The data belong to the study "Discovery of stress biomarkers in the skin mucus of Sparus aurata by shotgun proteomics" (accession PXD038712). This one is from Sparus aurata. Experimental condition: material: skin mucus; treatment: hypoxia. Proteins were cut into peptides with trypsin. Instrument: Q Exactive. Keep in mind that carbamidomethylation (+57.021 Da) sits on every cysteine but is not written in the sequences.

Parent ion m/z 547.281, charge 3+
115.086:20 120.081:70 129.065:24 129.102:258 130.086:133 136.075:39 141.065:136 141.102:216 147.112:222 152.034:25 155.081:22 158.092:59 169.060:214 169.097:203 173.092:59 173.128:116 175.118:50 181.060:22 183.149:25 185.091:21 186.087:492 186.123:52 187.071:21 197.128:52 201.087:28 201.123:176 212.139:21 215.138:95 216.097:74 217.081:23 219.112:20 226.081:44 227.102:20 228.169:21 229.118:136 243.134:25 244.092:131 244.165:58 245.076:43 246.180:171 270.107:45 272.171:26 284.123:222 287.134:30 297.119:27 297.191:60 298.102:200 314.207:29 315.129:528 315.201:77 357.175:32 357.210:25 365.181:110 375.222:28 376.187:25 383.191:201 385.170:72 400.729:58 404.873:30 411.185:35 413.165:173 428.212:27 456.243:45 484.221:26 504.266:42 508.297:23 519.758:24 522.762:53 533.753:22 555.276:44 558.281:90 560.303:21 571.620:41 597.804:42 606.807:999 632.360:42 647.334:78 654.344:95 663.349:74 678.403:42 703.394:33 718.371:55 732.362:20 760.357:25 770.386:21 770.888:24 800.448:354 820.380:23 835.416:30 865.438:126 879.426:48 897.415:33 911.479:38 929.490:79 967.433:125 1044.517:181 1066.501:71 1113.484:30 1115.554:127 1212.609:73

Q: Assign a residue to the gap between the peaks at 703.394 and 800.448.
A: Gap: 97.054 | Match: proline (P) | Residue mass: 97.053

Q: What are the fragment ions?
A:
y1	147.112
y2	246.180
y3	375.222
y4	504.266
y5	632.360
y6	703.394
y7	800.448
y7(2+)	400.729
y8	929.490
y9	1044.517
y9(2+)	522.762
y10	1115.554
y10(2+)	558.281
y11	1212.609
y11(2+)	606.807
y12(2+)	663.349
b2	186.087
b3	315.129
b4	428.212
y1-18	129.102
y1-17	130.086
y2-18	228.169
y3-18	357.210
y8-18	911.479
y8-18(2+)	456.243
y11-18(2+)	597.804
y12-18(2+)	654.344
b2-17	169.060
b3-18	297.119
b3-17	298.102
b4-17	411.185
a2	158.092
a3	287.134
int PA-28	141.102
int PA	169.097
int AD	187.071
int EV-28	201.123
int EI-28	215.138
int NE-28	216.097
int DE-28	217.081
int NE-18	226.081
int EP	227.102
int EV	229.118
int EI	243.134
int NE	244.092
int DE	245.076
int PAD	284.123
int PAK	297.191
int NEI	357.175
int PADE	413.165
int PAKEE	555.276

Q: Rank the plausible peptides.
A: ANEIPADEPAKEEVK
Confidence in the match: 90%

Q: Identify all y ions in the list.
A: y1, y2, y3, y4, y5, y6, y7, y8, y9, y10, y11 and y12.

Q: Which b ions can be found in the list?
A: b2, b3 and b4.

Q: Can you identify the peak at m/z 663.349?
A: The annotation at m/z 663.349 is y12(2+), which stands for the last 12 residues (IPADEPAKEEVK), charge 2+.